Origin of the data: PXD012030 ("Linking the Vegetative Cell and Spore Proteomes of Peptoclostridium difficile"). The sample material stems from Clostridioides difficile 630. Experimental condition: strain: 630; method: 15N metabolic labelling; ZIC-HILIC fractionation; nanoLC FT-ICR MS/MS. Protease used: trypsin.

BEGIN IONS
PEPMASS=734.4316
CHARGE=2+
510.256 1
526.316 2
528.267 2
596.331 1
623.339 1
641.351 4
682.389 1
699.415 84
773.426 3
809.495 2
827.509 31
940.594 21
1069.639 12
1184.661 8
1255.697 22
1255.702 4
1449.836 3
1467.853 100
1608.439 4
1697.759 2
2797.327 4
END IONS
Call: VLADELKPNLSLR, confident
Error: +2.0 ppm; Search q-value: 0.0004; Protein: Iron-only hydrogenase,electron-transferring subunit HymB-like (CD630_34060, Q180Q4); Residues: 12-24; Protein's organism: Clostridioides difficile; Residues the ladder does not order: V1-L2, P8-R13
Annotation:
510.256 b5-H2O
526.316 y9-H2O²⁺
528.267 b5
623.339 b6-H2O
641.351 b6
682.389 y6-NH3
699.415 y6
809.495 y7-H2O
827.509 y7
940.594 y8
1069.639 y9
1184.661 y10
1255.702 y11
1467.853 p